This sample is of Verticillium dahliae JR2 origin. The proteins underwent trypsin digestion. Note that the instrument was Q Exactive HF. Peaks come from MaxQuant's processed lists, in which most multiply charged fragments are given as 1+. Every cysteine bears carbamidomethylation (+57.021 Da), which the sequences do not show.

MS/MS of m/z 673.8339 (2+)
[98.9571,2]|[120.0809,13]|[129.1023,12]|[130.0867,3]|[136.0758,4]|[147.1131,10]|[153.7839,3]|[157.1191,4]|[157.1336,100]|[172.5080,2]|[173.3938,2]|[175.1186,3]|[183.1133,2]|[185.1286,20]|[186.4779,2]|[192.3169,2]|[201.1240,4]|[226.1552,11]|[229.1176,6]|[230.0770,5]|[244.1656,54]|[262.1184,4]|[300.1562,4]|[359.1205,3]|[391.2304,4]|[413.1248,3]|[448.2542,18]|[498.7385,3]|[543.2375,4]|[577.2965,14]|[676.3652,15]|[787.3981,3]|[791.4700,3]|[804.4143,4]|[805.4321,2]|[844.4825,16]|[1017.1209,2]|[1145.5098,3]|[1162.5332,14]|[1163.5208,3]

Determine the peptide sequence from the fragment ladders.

Precursor: m/z 673.8339; charge: 2+; neutral mass: 1345.653 Da.

y ions read from the C-terminal end; the starting point is water plus a proton (19.018):
y1 147.1131: +128.0953 = K
y2 244.1656: +97.0525 = P
y3 391.2304: +147.0648 = F
y4 448.2542: +57.0238 = G
y5 577.2965: +129.0423 = E
y6 676.3652: +99.0687 = V
y7 804.4143: +128.0491 = Q
y 1162.5332: +358.1189 = a stretch that the mass alone does not identify
What is left from the last y ion to MH+: 184.13 = maybe A + L/I; order not shown

b ladder from the N-terminus, baseline proton = 1.007:
b2 185.1286: +184.1213 = maybe A + L/I; order not shown
b3 300.1562: +115.0276 = D
b5 543.2375: +243.0813 = maybe D + Q, or E + N, or G + W; order not shown

The steps fix <gap 184.1213>D<gap 243.0813>QVEGFPK, where a mass stands for residues that they leave open.

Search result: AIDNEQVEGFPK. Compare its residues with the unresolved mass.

AI accounts for the 184.1213 gap (calc. 184.121).
NE accounts for the 243.0813 gap (calc. 243.086).
The peptide's calculated mass is 1345.651 Da.

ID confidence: confident
Peak labels: immonium F at 120.0809, y1-H2O at 129.1023, y1-NH3 at 130.0867, y1 at 147.1131, a2 at 157.1336, b2 at 185.1286, internal-ID-CO at 201.1240, y2-H2O at 226.1552, internal-ID at 229.1176, internal-DN at 230.0770, y2 at 244.1656, b3 at 300.1562, internal-DNE at 359.1205, y3 at 391.2304, y4 at 448.2542, b5 at 543.2375, y5 at 577.2965, y6 at 676.3652, y7-NH3 at 787.3981, y7 at 804.4143, y10-NH3 at 1145.5098, y10 at 1162.5332